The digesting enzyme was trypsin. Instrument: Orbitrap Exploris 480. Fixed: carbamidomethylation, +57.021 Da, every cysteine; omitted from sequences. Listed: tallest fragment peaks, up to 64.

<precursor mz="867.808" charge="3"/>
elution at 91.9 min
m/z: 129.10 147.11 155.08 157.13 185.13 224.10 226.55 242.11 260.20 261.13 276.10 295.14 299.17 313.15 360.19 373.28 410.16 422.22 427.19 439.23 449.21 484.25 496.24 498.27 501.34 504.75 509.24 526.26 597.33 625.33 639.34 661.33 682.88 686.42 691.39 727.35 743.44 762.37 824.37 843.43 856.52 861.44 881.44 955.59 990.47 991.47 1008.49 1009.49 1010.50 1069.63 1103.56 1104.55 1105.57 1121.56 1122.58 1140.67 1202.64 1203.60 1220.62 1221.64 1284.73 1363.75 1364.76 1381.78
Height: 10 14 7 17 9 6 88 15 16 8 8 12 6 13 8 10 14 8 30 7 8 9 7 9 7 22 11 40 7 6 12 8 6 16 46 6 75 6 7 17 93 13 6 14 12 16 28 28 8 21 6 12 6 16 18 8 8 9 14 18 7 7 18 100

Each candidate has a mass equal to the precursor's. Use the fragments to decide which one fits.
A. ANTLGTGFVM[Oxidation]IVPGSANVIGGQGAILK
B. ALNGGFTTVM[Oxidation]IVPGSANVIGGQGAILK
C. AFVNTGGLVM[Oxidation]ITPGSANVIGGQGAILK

B, i.e. ALNGGFTTVM[Oxidation]IVPGSANVIGGQGAILK. b and y ions matched: 18 for A, 21 for B and 14 for C.

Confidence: 0.99
Peaks accounted for:
| m/z | ion |
|---|---|
| 147.11 | y1+ |
| 260.20 | y2+ |
| 373.28 | y3+ |
| 501.34 | y5+ |
| 686.42 | y7+ |
| 743.44 | y8+ |
| 856.52 | y9+ |
| 955.59 | y10+ |
| 1069.63 | y11+ |
| 1140.67 | y12+ |
| 1284.73 | y14+ |
| 1381.78 | y15+ |
| 691.39 | y15++ |
| 185.13 | b2+ |
| 299.17 | b3+ |
| 661.33 | b7+ |
| 762.37 | b8+ |
| 861.44 | b9+ |
| 1008.49 | b10+ |
| 1121.56 | b11+ |
| 1220.62 | b12+ |
| 129.10 | y1-H2O+ |
| 1363.75 | y15-H2O+ |
| 1364.76 | y15-NH3+ |
| 682.88 | y15-NH3++ |
| 843.43 | b9-H2O+ |
| 990.47 | b10-H2O+ |
| 991.47 | b10-NH3+ |
| 1103.56 | b11-H2O+ |
| 1104.55 | b11-NH3+ |
| 1202.64 | b12-H2O+ |
| 1203.60 | b12-NH3+ |
| 157.13 | a2+ |
| 155.08 | int(PG) |
| 224.10 | int(PGS-H2O) |
| 242.11 | int(PGS) |
| 261.13 | int(M[Oxidation]I) |
| 313.15 | int(PGSA) |
| 360.19 | int(VM[Oxidation]I) |
| 427.19 | int(PGSAN) |
| 449.21 | int(TTVM[Oxidation]) |
| 526.26 | int(PGSANV) |
| 1009.49 | b10+ 13C |
| 1221.64 | b12+ 13C |